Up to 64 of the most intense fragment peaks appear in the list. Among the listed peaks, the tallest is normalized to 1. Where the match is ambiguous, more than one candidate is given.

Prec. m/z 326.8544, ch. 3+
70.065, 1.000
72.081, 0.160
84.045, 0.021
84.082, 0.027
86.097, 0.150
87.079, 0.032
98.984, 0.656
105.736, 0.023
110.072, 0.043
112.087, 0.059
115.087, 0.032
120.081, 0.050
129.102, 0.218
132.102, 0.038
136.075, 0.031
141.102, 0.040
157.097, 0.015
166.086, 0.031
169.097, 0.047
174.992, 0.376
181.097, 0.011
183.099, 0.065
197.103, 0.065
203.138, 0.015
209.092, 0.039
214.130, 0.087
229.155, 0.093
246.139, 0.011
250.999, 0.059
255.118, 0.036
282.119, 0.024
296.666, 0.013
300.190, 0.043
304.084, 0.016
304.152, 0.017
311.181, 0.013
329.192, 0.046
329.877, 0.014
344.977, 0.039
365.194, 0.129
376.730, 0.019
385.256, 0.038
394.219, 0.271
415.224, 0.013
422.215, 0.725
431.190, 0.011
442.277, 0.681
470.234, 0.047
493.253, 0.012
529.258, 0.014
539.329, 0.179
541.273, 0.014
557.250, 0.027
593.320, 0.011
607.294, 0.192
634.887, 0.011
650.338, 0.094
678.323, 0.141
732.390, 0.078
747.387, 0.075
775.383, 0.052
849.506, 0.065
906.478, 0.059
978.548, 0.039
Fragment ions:
immonium P 70.065
immonium E-H2O 84.045
immonium L/I 86.097
immonium R-NH3 112.087
y1 132.102
b3-H2O 2+ 183.099
b2-H2O 209.092
int RG 214.130
y2 229.155
int PRG 311.181
b3-H2O 365.194
y7 2+ 376.730
y3 385.256
b8-H2O 2+ 415.224
b4-H2O 422.215
y4 442.277
y5 539.329
b7-H2O 732.390
y8 849.506
p 978.548
Best candidate: EPRGPGRPL
How sure: 99%
Elemental formula: C42H71N15O12
Theoretical neutral mass: 977.5407 Da
Error: +0.7 ppm
Intensity explained: 52%
Bonds covered: 7 of 8
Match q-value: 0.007
Observed mass: 977.541 Da
Stretches of unproven order: R3-G4

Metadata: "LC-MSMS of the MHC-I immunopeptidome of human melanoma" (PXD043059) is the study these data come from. The sample under study is from Homo sapiens. Experimental condition: extract: MHC class I immunoprecipitated peptides. Enzyme: none (no digestion step). Source instrument: orbitrap.